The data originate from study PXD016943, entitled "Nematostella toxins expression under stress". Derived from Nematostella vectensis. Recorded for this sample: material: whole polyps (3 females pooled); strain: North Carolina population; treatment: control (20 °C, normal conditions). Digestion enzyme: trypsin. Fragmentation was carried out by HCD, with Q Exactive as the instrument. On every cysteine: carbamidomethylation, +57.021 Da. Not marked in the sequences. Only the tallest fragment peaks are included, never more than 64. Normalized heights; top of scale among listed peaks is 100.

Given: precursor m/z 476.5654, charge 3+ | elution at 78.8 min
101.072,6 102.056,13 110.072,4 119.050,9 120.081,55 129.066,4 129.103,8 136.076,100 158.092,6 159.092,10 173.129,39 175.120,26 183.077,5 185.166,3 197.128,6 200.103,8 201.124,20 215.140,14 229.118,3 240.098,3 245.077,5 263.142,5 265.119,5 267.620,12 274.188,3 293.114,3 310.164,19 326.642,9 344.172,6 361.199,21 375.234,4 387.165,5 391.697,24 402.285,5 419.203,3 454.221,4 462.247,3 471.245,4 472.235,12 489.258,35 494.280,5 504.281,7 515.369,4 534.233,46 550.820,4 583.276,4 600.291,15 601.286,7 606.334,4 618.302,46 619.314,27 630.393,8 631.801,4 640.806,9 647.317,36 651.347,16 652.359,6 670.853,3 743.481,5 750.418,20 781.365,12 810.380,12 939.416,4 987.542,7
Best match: FDRDIYEQWR - 0.99
Calculated mass: 1426.6630 Da; Matched intensity: 63%; Source protein: 60S ribosomal protein L10 (NEMVEDRAFT_v1g178746, A7RJH6); Protein positions: 176-185; Precursor neutral mass: 1426.674 Da
What each peak is:
101.072,6 [imm. Q] 102.056,13 [imm. E] 110.072,4 [?] 119.050,9 [?] 120.081,55 [imm. F] 129.066,4 [?] 129.103,8 [?] 136.076,100 [imm. Y] 158.092,6 [y1-NH3] 159.092,10 [imm. W] 173.129,39 [?] 175.120,26 [y1] 183.077,5 [?] 185.166,3 [?] 197.128,6 [?] 200.103,8 [?] 201.124,20 [int DI-CO] 215.140,14 [?] 229.118,3 [int DI] 240.098,3 [?] 245.077,5 [?] 263.142,5 [?] 265.119,5 [int YE-CO] 267.620,12 [b4^2] 274.188,3 [?] 293.114,3 [int YE] 310.164,19 [?] 326.642,9 [?] 344.172,6 [y2-NH3] 361.199,21 [y2] 375.234,4 [?] 387.165,5 [int DRD] 391.697,24 [?] 402.285,5 [?] 419.203,3 [b3] 454.221,4 [?] 462.247,3 [?] 471.245,4 [y3-H2O] 472.235,12 [y3-NH3] 489.258,35 [y3] 494.280,5 [?] 504.281,7 [?] 515.369,4 [?] 534.233,46 [b4] 550.820,4 [?] 583.276,4 [?] 600.291,15 [y4-H2O] 601.286,7 [?] 606.334,4 [?] 618.302,46 [y4] 619.314,27 [?] 630.393,8 [?] 631.801,4 [y9-H2O^2] 640.806,9 [y9^2] 647.317,36 [b5] 651.347,16 [?] 652.359,6 [?] 670.853,3 [?] 743.481,5 [?] 750.418,20 [?] 781.365,12 [y5] 810.380,12 [b6] 939.416,4 [b7] 987.542,7 [?]